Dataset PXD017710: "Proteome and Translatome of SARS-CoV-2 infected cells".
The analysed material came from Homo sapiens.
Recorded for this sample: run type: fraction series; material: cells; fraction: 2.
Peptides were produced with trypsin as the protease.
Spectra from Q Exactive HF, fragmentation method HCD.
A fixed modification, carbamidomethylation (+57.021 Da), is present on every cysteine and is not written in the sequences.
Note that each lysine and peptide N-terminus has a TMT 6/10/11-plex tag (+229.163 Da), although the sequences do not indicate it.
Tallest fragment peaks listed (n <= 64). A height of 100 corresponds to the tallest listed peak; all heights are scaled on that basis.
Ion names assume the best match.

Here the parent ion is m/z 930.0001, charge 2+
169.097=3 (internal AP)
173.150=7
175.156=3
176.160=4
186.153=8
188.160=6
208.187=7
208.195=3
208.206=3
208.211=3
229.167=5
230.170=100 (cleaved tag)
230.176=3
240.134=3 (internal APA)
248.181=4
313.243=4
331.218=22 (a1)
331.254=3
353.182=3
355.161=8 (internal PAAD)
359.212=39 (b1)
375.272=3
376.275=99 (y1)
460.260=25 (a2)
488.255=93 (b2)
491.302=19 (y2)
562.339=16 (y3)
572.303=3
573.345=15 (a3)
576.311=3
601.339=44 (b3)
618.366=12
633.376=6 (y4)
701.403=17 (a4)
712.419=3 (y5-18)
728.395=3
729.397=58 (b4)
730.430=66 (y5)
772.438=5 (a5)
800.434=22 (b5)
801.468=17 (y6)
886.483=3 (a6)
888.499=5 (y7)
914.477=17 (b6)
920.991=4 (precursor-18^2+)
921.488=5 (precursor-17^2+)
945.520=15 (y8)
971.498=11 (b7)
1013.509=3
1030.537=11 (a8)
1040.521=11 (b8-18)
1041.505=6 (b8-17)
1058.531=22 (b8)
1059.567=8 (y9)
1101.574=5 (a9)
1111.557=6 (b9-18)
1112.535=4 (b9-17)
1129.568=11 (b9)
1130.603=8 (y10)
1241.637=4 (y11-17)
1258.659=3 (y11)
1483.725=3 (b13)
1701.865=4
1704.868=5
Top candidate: EELQANGSAPAADK
Estimated confidence: 99%
Modified residues: only the fixed ones
Calculated mass: 1857.9838 Da
Mass error: +1.0 ppm
Intensity explained: 89%
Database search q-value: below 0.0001
Source protein: Myristoylated alanine-rich C-kinase substrate (MARCKS, P29966)
Taxon: Homo sapiens
Order not fixed by the main ion series: none